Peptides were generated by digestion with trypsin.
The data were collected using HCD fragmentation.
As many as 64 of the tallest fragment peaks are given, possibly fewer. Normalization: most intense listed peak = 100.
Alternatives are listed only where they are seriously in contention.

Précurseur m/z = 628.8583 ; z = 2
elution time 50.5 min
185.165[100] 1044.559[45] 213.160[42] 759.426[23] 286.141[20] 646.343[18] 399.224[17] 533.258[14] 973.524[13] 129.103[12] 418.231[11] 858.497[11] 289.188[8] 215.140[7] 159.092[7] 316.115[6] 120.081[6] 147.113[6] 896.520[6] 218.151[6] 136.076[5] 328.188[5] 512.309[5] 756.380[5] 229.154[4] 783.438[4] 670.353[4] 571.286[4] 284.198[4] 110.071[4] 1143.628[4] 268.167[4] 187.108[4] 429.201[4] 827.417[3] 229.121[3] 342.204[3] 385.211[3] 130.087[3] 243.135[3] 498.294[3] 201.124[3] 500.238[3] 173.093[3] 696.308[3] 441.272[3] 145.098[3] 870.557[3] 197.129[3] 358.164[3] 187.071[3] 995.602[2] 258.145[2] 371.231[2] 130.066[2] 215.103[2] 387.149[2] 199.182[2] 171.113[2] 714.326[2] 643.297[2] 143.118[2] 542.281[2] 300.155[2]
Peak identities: y1+ at 147.113 | y2+ at 218.151 | y3+ at 289.188 | y4+ at 418.231 | y5+ at 533.258 | y6+ at 646.343 | y7+ at 759.426 | y8+ at 858.497 | y9+ at 973.524 | y10+ at 1044.559 | y11+ at 1143.628 | b2+ at 213.160 | b3+ at 284.198 | b4+ at 399.224 | b5+ at 498.294 | y1-H2O+ at 129.103 | y1-NH3+ at 130.087 | y2-NH3+ at 201.124 | a2+ at 185.165 | a4+ at 371.231 | VA-CO internal at 143.118 | VA internal at 171.113 | AD internal at 187.071 | DV-CO internal at 187.108 | DV internal at 215.103 | VAD internal at 286.141 | DEA internal at 316.115 | DVL internal at 328.188 | LLD internal at 342.204 | LDE internal at 358.164 | VADV internal at 385.211 | DEAA internal at 387.149 | LDEA internal at 429.201 | DVLL internal at 441.272
What it could be:
  LVADVLLDEAAK (99%)
Modified residues: none
Formula: C56H97N13O19
Error: -0.3 ppm
Intensity explained: 79%
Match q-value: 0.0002
Measured neutral mass: 1255.702 Da
Looks chimeric with: ELLTTGNYVLLVTGHEK [z=3] - b2+ at 243.135 | y5+ at 571.286 | y6+ at 670.353 | y7+ at 783.438 | y8+ at 896.520